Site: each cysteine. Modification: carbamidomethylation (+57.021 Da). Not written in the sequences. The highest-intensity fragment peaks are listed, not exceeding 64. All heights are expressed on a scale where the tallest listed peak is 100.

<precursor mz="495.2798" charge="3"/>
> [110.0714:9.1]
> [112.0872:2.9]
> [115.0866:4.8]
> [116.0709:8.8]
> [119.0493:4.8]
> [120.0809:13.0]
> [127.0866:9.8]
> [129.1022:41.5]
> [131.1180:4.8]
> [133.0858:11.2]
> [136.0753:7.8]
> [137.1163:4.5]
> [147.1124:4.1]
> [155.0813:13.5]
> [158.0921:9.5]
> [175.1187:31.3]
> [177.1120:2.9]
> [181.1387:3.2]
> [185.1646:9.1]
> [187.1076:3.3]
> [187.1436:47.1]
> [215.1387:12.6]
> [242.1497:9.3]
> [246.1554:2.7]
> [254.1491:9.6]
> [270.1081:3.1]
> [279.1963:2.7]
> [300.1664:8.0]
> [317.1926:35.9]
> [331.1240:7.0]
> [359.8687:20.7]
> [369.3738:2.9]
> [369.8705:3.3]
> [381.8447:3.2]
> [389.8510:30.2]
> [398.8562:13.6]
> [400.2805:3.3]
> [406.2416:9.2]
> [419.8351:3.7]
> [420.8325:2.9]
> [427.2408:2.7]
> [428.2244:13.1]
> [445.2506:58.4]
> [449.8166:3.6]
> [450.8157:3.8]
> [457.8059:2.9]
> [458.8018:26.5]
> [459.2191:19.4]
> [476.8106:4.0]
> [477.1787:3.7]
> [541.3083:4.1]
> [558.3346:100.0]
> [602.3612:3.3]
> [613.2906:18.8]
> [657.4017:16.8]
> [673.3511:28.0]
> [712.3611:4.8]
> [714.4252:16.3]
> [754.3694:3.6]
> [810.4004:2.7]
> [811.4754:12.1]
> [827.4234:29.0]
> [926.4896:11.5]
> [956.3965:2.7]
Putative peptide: TIKTNDPGVLQAAR
Posterior probability: 99%
Lower-ranked matches: none
Formula: C63H110N20O21; Monoisotopic mass: 1482.8154 Da; Intensity explained: 51%; Protein: Cystatin-F (CST7, O76096); Precursor neutral mass: 1482.818 Da; Residues whose order the peaks leave open: T1-I2, K3-D6
Annotated peaks: y1 at 175.1187; y2 at 246.1554; y3 at 317.1926; y4 at 445.2506; y6 at 657.4017; y7 at 714.4252; y8 at 811.4754; y8²⁺ at 406.2416; b2 at 215.1387; b6 at 673.3511; b8 at 827.4234; b9 at 926.4896; y1-NH3 at 158.0921; y3-NH3 at 300.1664; y4-H2O at 427.2408; y4-NH3 at 428.2244; b8-NH3 at 810.4004; a2 at 187.1436; internal PG-CO at 127.0866; internal PG at 155.0813; internal LQ at 242.1497; internal PGV at 254.1491; internal DPG at 270.1081; internal TND at 331.1240; internal KTND at 459.2191; imm(R-NH3) at 112.0872

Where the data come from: The sample analysed here came from Homo sapiens. Experimental condition: strain: MDA-MB-231; material: conditioned medium (secretome); method: SILAC, Q Exactive. Proteolytic enzyme: trypsin. The method of fragmentation was HCD.